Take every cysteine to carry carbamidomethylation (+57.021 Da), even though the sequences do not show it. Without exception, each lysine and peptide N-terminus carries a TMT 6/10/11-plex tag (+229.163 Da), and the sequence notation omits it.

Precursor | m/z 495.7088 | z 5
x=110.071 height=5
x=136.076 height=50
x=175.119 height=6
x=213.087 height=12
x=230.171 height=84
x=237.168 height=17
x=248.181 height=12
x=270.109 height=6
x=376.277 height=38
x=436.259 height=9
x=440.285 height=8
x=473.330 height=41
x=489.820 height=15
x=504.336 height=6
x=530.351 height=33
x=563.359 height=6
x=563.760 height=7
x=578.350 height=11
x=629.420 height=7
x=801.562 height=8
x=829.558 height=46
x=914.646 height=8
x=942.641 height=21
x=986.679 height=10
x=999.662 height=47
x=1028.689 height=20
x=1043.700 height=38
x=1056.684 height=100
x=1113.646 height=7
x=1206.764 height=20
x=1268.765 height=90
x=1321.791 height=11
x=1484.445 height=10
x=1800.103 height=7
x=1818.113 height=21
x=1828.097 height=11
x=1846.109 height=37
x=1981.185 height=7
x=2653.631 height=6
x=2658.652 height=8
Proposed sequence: IKELGGPDYGKVGPK
Certainty: very strong, 99%
Close rivals: nothing close
Modifications: only the fixed ones
Calculated mass: 2473.5080 Da
Neutral mass: 2473.508 Da
Interpreted peaks: 1056.684 b6 | 1268.765 b8 | 230.171 tag ion | 136.076 immonium Y | 999.662 b5 | 829.558 b3 | 473.330 y2 | 376.277 y1 | 1043.700 y6 | 1846.109 b11 | 530.351 y3 | 1818.113 a11 | 942.641 b4 | 1028.689 a6 | 1206.764 y7 | 237.168 y2 2+ | 213.087 int PD | 1321.791 y8 | 578.350 int YGK | 1828.097 b11-H2O | 986.679 y5 | 801.562 a3 | 914.646 a4 | 629.420 y4 | 270.109 int GPD

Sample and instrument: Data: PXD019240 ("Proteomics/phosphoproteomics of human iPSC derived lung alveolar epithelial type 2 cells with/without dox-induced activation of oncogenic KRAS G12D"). The analysed material came from Homo sapiens. Sample details: strain: iPSC line with NKX2-1 GFP and SFTPC tdTomato reporters; material: iPSC-derived alveolar epithelial type 2 cells; genotype: doxycycline-inducible KRAS G12D in AAVS1; extract: whole proteome; tmt mix: doxycycline vs vehicle. The digesting enzyme was trypsin. The peptides were measured on Q Exactive HF-X. Where isotope peaks gave a fragment's charge, it was converted to its singly charged m/z.